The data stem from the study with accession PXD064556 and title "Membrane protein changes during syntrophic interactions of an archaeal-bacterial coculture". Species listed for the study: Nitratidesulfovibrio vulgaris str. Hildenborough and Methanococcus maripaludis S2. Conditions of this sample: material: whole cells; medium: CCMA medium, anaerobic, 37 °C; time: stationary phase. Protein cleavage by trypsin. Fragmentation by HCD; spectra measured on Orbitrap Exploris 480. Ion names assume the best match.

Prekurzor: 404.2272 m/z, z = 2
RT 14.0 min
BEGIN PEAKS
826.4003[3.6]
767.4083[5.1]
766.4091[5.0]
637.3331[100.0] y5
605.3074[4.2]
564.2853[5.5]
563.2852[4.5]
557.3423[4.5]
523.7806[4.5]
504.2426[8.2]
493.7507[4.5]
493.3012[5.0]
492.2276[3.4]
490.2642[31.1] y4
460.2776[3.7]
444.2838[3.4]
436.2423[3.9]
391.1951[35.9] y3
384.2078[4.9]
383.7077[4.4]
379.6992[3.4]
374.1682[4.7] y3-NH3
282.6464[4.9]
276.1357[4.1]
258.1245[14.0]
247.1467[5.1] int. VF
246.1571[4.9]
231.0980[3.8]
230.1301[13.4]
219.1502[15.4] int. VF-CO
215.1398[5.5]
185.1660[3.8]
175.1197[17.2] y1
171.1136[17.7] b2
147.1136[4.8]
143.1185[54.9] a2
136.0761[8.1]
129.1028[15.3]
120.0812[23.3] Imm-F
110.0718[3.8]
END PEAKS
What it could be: {"AVFVSER": "90%"}
Elemental formula: C36H58N10O11
Matched intensity: 64%
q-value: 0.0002
Organism: Nitratidesulfovibrio vulgaris